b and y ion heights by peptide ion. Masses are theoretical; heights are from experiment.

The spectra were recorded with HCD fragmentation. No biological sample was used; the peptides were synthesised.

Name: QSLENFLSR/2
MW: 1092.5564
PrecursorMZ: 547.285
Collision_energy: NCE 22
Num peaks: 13
175.119 899 y1
216.098 500 b2
262.151 999 y2
329.182 200 b3
375.235 799 y3
383.198 100 y6++
439.740 300 y7++
458.225 100 b4
522.303 699 y4
636.346 899 y5
765.389 500 y6
878.473 400 y7
965.505 100 y8

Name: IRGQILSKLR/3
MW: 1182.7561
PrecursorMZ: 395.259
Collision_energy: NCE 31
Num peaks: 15
175.119 190 y1
228.140 70 b4++
252.169 70 y4++
270.192 40 b2
284.682 20 b5++
288.203 140 y2
308.711 40 y5++
327.214 20 b3
416.298 140 y3
455.272 749 b4
503.330 999 y4
505.329 20 b9++
568.357 490 b5
616.414 280 y5
681.441 40 b6

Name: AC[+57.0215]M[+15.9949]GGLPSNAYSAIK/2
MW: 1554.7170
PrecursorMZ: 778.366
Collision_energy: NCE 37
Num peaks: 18
147.113 170 y1
232.075 410 b2
260.197 140 y2
331.234 110 y3
379.110 60 b3
418.266 420 y4
475.751 70 y9++
493.153 110 b5
581.329 240 y5
606.237 60 b6
652.366 130 y6
766.409 90 y7
853.441 110 y8
950.494 999 y9
1063.578 70 y10
1120.600 50 y11
1177.621 140 y12
1324.657 20 y13